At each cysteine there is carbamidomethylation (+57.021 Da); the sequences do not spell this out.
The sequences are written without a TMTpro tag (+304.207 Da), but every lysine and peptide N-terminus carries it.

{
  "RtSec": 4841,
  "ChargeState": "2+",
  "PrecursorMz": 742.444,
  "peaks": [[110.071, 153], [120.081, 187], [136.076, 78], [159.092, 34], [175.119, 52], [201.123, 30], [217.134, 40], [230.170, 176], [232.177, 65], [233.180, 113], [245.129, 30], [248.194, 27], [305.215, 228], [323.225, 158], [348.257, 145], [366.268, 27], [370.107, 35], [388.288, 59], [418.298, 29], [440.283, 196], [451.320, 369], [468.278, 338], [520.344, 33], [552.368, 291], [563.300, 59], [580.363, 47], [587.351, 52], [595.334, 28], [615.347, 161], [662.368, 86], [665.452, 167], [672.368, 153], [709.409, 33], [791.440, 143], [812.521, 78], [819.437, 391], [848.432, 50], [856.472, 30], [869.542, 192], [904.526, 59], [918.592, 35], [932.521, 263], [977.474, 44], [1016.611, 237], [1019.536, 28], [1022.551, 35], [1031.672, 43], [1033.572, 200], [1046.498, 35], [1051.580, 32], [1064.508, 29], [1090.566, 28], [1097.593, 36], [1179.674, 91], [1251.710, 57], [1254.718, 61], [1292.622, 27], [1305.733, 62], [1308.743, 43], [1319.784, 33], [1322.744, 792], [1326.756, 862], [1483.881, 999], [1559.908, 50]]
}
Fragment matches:
120.08 imm(F)
136.08 imm(Y)
305.22 cleaved tag
440.28 a1
451.32 y1
468.28 b1
552.37 y2
587.35 a2
615.35 b2
665.45 y3
672.37 b3
791.44 a4
812.52 y4
819.44 b4
869.54 y5
904.53 a5
932.52 b5
1016.61 y6
1033.57 b6
1483.88 prec
What it could be: {"YFGFITK": "firm"}
Mods: only the fixed ones; Elemental formula: C61[13C]14H112N10[15N]4O16

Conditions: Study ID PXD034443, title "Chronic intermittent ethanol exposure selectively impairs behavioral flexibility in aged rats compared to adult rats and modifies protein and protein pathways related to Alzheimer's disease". In terms of species, the sample is from Rattus norvegicus. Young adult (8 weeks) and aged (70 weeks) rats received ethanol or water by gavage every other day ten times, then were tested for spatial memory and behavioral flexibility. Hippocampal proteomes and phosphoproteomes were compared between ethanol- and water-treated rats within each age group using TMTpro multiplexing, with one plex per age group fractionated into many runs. The enzyme used for digestion was trypsin. Measurements were performed with Q Exactive HF as the instrument.